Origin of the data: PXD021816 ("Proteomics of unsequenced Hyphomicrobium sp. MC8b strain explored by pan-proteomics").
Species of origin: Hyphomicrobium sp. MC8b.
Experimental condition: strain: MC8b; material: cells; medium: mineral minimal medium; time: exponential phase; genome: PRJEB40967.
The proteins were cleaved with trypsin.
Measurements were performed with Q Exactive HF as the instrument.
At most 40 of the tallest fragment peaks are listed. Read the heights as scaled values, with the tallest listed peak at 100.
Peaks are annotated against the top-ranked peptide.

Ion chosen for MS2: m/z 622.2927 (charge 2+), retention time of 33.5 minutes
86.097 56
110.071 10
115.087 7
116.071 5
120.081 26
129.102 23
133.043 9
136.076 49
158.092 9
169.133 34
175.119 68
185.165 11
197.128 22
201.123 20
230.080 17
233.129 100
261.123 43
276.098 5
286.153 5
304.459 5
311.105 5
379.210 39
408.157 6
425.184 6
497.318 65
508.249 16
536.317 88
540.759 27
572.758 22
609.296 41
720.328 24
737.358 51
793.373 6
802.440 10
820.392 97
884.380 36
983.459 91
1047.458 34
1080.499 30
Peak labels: 175.119 y1 +R, 379.210 y3 +GF, 508.249 y4 +E, 609.296 y5 +T, 737.358 y6 +Q, 884.380 y7 +M(ox), 1047.458 y8 +Y, 572.758 y9^2 +P, 197.128 b2 +VP, 158.092 y1-NH3, 720.328 y6-NH3, 820.392 y7-CH4SO, 983.459 y8-CH4SO, 540.759 y9-CH4SO^2, 169.133 a2, 408.157 int PYM(ox), 120.081 Imm-F, 136.076 Imm-Y
Putative peptide: VPYM(ox)QTEGFR (confidence 99%)
Modifications: oxidation on M4
Monoisotopic mass: 1242.5703 Da
Error: +0.4 ppm
Explained intensity: 57%
Bonds covered: 8 of 9
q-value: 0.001
From protein: Peptidase M75, Imelysin (HYPDE_24038, N0B0S2)
Observed mass: 1242.571 Da
Stretches of unproven order: G8-F9